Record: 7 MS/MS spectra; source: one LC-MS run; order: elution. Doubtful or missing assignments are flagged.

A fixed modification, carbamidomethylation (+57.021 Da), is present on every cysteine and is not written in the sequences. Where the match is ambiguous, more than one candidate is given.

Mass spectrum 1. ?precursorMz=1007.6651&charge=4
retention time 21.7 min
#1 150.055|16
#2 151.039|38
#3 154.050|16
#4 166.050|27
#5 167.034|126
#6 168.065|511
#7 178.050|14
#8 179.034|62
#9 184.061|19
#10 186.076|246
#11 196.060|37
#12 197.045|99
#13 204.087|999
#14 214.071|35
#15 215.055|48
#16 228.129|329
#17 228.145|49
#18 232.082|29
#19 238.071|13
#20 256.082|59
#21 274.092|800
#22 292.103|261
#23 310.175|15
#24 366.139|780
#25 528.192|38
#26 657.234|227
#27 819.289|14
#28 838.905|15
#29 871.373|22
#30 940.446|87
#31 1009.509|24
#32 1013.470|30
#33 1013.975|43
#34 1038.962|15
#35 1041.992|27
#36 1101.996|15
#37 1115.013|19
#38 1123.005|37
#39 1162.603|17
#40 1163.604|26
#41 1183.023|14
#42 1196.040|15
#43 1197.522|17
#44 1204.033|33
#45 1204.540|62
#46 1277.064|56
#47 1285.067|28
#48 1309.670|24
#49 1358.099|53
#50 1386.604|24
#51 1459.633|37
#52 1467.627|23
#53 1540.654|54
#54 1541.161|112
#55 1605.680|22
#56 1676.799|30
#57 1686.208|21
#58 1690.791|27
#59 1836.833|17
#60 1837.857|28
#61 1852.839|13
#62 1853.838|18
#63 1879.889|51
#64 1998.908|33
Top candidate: unidentified

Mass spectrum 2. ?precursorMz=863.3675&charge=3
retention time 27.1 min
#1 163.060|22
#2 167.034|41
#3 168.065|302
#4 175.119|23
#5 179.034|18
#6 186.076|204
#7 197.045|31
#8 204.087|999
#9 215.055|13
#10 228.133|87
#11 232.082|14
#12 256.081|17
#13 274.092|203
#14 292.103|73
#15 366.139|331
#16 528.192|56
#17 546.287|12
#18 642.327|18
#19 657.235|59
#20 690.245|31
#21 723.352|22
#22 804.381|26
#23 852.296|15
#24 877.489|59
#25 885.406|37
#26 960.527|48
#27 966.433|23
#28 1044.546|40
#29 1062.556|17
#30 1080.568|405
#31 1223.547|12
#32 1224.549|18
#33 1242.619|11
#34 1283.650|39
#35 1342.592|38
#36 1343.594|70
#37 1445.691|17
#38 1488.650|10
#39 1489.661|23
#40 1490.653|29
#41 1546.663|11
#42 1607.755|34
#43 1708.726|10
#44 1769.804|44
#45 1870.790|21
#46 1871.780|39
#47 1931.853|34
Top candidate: no reliable match

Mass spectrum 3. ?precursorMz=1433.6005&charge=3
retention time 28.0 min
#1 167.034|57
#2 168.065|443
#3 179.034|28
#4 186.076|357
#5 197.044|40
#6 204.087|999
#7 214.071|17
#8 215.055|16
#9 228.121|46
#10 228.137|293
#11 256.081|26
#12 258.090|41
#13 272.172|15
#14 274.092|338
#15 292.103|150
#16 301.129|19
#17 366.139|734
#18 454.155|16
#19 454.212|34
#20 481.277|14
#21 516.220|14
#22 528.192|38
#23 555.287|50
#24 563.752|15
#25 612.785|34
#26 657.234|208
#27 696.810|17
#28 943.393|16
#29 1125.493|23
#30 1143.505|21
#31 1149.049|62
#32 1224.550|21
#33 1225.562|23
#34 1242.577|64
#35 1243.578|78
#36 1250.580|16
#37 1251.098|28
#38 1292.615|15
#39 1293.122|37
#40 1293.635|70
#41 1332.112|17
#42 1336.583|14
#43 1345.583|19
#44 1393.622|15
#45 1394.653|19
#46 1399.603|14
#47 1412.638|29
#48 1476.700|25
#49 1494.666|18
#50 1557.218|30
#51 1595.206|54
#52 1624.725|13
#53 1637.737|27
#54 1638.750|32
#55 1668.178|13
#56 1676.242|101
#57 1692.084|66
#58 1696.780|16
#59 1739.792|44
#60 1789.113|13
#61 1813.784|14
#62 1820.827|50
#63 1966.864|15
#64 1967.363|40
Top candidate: unidentified

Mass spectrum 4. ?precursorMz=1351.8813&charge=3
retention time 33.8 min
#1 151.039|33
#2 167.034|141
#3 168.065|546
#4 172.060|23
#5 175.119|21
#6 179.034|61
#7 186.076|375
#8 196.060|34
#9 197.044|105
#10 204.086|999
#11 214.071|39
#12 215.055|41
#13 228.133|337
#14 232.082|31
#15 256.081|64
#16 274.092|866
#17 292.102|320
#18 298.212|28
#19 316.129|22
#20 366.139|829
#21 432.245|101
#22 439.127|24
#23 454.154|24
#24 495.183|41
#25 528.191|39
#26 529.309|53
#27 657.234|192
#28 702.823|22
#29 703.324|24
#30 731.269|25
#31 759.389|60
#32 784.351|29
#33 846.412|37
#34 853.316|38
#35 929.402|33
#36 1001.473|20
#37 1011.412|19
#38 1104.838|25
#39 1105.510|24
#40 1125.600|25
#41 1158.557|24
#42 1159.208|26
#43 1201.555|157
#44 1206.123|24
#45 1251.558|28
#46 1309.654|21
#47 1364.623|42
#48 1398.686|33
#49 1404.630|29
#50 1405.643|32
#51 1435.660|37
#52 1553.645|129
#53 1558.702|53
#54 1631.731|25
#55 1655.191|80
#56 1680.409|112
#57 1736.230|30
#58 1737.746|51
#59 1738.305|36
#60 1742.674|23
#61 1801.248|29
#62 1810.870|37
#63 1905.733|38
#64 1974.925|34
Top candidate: unknown

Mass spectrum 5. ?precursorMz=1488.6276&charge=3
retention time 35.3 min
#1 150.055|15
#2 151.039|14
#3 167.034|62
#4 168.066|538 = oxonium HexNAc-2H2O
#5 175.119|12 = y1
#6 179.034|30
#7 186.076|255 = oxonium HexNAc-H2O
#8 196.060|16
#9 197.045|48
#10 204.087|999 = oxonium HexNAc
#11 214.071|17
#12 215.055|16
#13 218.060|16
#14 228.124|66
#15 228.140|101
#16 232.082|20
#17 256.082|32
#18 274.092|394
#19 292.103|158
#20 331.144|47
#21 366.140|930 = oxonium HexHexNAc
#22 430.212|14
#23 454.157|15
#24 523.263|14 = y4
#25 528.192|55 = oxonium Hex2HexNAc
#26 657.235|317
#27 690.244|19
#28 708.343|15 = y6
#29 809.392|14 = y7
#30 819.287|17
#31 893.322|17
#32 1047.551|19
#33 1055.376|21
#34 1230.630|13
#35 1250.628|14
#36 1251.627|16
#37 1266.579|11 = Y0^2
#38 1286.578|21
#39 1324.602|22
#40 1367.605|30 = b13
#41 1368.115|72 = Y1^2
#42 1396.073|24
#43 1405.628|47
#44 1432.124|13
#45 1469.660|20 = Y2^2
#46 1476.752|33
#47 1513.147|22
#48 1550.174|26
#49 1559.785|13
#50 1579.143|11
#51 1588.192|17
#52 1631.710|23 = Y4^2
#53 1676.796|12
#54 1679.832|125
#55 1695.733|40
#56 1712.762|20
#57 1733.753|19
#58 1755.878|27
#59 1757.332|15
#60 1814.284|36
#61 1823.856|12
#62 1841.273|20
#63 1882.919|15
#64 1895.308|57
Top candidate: TELFSSSCPGGIMLNETGQGYQR carrying about 1931 Da of N-glycan of unsettled composition, taking the precursor as the M+1 isotope peak
Match confidence: probable, 90%

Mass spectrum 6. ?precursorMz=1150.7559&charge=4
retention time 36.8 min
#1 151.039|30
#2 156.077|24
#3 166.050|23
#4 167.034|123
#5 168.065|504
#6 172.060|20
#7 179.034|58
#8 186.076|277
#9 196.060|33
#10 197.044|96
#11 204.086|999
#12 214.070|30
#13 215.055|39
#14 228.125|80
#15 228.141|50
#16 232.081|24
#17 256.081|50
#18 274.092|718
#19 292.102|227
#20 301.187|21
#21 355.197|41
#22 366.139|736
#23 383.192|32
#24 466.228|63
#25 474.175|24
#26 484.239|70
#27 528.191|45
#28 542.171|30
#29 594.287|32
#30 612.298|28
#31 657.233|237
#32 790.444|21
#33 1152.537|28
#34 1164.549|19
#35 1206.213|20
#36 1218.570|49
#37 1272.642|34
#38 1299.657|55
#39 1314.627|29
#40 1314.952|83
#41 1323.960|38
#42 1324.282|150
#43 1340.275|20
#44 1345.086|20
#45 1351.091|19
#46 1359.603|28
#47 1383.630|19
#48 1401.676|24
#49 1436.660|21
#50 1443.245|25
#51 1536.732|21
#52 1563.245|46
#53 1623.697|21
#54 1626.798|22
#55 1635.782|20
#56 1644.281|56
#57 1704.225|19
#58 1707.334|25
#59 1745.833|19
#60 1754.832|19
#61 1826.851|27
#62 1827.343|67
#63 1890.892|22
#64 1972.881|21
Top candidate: none found

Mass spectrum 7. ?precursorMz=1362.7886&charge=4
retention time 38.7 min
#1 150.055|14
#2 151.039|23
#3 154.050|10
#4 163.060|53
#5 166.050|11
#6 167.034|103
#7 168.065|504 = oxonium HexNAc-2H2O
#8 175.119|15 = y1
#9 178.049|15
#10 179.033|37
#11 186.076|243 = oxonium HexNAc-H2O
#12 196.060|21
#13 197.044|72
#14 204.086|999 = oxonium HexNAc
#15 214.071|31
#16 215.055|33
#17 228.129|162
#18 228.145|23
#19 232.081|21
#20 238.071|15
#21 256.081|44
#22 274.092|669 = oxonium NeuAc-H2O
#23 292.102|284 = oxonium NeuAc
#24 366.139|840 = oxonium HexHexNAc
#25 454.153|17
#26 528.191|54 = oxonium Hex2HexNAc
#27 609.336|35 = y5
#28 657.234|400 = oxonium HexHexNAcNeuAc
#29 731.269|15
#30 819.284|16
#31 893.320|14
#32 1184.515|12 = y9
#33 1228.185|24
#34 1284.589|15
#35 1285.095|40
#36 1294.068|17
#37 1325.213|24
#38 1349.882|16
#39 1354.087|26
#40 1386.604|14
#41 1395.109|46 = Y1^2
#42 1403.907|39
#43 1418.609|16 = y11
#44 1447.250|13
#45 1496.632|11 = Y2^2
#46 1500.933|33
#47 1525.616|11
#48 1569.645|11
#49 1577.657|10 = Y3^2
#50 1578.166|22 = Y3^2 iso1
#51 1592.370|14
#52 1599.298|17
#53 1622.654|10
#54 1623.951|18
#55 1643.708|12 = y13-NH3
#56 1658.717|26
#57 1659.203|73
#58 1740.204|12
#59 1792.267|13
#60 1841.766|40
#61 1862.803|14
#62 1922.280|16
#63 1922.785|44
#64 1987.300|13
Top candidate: SPYYN[+2861.0001]VSDEISFHCYDGYTLR selected as M+1
Match confidence: probable, 90%
Theoretical neutral mass: 5446.1170 Da; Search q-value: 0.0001

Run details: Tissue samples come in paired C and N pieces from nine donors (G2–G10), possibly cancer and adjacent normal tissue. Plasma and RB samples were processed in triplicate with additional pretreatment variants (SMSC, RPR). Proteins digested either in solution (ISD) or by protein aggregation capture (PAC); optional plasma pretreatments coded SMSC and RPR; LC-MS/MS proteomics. Sample conditions: material: serum. The digestion used trypsin. Fragment ions were generated by HCD.